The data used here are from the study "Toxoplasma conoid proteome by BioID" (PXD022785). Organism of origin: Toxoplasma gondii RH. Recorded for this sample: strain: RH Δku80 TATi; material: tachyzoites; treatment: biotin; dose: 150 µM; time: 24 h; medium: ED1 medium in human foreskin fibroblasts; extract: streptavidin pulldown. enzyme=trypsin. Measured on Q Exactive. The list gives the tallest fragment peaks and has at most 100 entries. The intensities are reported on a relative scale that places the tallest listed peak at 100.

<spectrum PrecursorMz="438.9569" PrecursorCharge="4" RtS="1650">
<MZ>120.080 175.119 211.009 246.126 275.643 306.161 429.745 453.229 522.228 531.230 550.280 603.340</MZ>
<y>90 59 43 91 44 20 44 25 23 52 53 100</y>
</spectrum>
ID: FYHQHFNSAAPFMR [probable]
PTMs: none; Matched intensity: 57%; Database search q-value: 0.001; Protein: Heat shock protein 28 (BN1205_033900, B9PSE4); Location: 74-87; Protein's organism: Toxoplasma gondii; Order not fixed by the main ion series: F1-S8
Peak assignments: y1 175.12; y2 306.16; y3 453.23; y4 550.28; y4(2+) 275.64; b8(2+) 531.23; b8-H2O(2+) 522.23; immonium F 120.08